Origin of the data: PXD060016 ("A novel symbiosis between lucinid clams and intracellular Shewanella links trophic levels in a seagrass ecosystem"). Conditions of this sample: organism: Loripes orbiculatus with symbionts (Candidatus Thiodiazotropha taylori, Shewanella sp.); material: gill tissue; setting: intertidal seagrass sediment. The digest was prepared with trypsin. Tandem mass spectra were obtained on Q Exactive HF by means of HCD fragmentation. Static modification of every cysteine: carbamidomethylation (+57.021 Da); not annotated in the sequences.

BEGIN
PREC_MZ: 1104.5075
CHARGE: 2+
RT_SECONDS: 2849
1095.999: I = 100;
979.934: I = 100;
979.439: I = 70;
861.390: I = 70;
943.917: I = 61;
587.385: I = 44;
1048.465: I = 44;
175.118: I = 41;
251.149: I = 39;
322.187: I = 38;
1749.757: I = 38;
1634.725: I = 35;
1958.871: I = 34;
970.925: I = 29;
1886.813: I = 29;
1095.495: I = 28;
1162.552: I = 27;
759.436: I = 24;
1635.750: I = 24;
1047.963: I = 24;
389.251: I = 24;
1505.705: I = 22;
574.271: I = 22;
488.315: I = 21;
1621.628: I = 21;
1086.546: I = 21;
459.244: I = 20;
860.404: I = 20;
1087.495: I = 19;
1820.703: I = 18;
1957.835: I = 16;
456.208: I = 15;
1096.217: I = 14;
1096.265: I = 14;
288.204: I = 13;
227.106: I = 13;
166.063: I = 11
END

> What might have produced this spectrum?
IHAHDETNQCNEGDVVTIR
ID confidence: 0.99

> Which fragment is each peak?
- 175.118: y1
- 251.149: b2
- 288.204: y2
- 322.187: b3
- 389.251: y3
- 459.244: b4
- 488.315: y4
- 574.271: b5
- 587.385: y5
- 759.436: y7
- 943.917: y16++
- 970.925: y17-NH3++
- 979.439: y17++
- 979.934: y17++ M+1
- 1047.963: y18++
- 1048.465: y18++ M+1
- 1095.495: precursor-H2O++
- 1095.999: precursor-NH3++
- 1162.552: y10
- 1505.705: y13
- 1621.628: b14
- 1634.725: y14
- 1749.757: y15
- 1886.813: y16
- 1957.835: y17

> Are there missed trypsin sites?
There are none.

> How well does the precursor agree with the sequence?
Computed m/z 1104.5085, giving -0.9 ppm error.

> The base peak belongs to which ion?
It is precursor-NH3++ at m/z 1095.999: the whole peptide after loss of ammonia.